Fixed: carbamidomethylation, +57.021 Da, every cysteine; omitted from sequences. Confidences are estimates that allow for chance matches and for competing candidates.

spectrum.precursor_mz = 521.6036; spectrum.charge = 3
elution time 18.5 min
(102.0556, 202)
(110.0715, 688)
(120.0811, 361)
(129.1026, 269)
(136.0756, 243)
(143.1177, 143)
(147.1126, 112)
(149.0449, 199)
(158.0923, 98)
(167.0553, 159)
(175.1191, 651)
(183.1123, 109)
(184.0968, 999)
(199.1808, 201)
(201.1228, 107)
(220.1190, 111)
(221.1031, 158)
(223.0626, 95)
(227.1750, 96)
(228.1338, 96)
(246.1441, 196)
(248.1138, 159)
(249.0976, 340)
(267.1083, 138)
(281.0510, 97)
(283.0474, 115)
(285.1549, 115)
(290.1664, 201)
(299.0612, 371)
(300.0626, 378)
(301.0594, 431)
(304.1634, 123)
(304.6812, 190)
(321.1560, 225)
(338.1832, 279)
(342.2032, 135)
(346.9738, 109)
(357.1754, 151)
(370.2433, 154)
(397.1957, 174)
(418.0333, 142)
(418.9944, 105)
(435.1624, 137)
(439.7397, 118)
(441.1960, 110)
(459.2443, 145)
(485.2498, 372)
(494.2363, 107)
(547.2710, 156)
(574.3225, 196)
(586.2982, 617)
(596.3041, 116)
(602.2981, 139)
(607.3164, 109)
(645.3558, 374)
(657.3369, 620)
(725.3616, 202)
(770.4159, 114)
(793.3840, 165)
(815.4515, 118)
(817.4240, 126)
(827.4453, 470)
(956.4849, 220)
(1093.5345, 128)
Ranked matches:
#1 IK[+100.0160]QHEGLATFYR, probability 99%
Mods: succinylation on K2; Formula: C71H107N19O21; Calculated mass: 1561.7889 Da; Precursor error: +0.1 ppm; Matched intensity: 51%; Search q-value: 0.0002; Stretches of unproven order: none
Fragment ions: imm. H = 110.0715 | y1 = 175.1191 | y5 = 657.3369 | y4 = 586.2982 | y7 = 827.4453 | y3 = 485.2498 | imm. F = 120.0811 | internal HE-H2O = 249.0976 | y2 = 338.1832 | imm. Y = 136.0756 | y2-NH3 = 321.1560 | y8 = 956.4849 | y11++ = 725.3616 | imm. E = 102.0556 | b6++ = 397.1957 | b6 = 793.3840 | y9++ = 547.2710 | internal K[+100.0160]Q = 357.1754 | y10-H2O++ = 602.2981 | internal HE = 267.1083 | b2 = 342.2032 | y9 = 1093.5345 | b4++ = 304.1634 | y6 = 770.4159 | b4 = 607.3164 | internal K[+100.0160]QH = 494.2363 | y1-NH3 = 158.0923

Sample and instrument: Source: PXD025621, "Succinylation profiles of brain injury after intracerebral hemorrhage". The sample was obtained from Mus musculus. The study asks how lysine succinylation of brain proteins changes after intracerebral hemorrhage in mice. Hemorrhage was induced by collagenase injection into the left striatum, with saline-injected sham controls. Brain tissue was taken 3 days later for label-free quantitative succinylproteomics, with three biological replicates per group. Recorded for this sample: strain: C57BL/6; material: brain tissue; treatment: sham (saline injection); time: 3 days after surgery; extract: succinyllysine-enriched peptides. Protein cleavage by trypsin. Mass spectrometer: Q Exactive HF. Fragmentation method: HCD.